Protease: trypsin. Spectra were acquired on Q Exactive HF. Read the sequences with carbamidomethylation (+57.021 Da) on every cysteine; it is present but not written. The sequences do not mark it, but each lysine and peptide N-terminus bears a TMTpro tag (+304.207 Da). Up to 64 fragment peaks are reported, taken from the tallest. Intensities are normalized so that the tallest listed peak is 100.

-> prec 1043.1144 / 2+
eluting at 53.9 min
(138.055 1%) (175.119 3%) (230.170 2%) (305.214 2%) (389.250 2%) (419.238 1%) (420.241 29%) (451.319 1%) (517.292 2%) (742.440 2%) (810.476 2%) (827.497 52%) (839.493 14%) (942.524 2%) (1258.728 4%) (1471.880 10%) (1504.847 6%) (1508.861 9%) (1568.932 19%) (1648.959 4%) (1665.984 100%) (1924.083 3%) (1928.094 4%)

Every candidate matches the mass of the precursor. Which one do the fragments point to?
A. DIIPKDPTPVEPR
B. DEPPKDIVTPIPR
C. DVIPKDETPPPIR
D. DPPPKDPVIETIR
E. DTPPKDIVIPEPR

D, i.e. DPPPKDPVIETIR. Tally of matched b and y ions: 3 for A, 3 for B, 3 for C, 10 for D and 3 for E.

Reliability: high, 99%
Explained peaks:
1665.984,y12
827.497,y7
420.241,b1
1568.932,y11
839.493,int. PPPKD
1471.880,y10
1258.728,b6
1648.959,y12-17
175.119,y1
742.440,int. PPKD
517.292,b2
389.250,y3
305.214,intact tag
810.476,y7-17
942.524,y8